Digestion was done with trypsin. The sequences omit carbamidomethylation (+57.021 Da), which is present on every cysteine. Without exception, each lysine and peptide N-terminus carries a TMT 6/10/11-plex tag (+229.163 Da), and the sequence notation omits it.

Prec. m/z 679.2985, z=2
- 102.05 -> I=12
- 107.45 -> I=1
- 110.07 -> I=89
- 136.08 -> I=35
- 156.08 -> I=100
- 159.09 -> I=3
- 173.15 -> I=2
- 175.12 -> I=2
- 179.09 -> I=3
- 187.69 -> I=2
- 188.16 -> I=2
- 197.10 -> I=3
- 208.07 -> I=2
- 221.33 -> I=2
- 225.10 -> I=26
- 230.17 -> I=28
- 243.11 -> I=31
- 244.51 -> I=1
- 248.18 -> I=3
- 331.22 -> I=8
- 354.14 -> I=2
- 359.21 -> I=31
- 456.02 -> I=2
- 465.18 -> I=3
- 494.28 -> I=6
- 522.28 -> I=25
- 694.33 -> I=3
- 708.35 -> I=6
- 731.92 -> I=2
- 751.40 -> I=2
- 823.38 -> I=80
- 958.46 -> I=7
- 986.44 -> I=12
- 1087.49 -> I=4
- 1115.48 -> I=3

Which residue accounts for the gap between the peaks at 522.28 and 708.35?
Observed difference: 186.07. Matching residue: tryptophan (W). Residue mass: 186.08.

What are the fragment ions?
156.08 = y_1 +H, 243.11 = y_2 +S, 359.21 = b_1 +E, 522.28 = b_2 +Y, 708.35 = b_3 +W, 823.38 = b_4 +D, 986.44 = b_5 +Y, 1115.48 = b_6 +E, 225.10 = y_2-H2O, 354.14 = y_3-H2O, 331.22 = a_1, 494.28 = a_2, 958.46 = a_5, 1087.49 = a_6, 465.18 = YWD internal, 102.05 = imm. E, 110.07 = imm. H, 136.08 = imm. Y, 159.09 = imm. W, 230.17 = whole tag

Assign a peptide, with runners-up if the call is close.
EYWDYESH
Reliability: 99%

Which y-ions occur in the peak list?
y1 and y2.

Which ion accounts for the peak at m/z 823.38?
The peak at m/z 823.38 comes from b_4, that is, the first 4 residues (EYWD), charge 1+.

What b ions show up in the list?
b1, b2, b3, b4, b5 and b6.

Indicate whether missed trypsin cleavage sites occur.
No, none.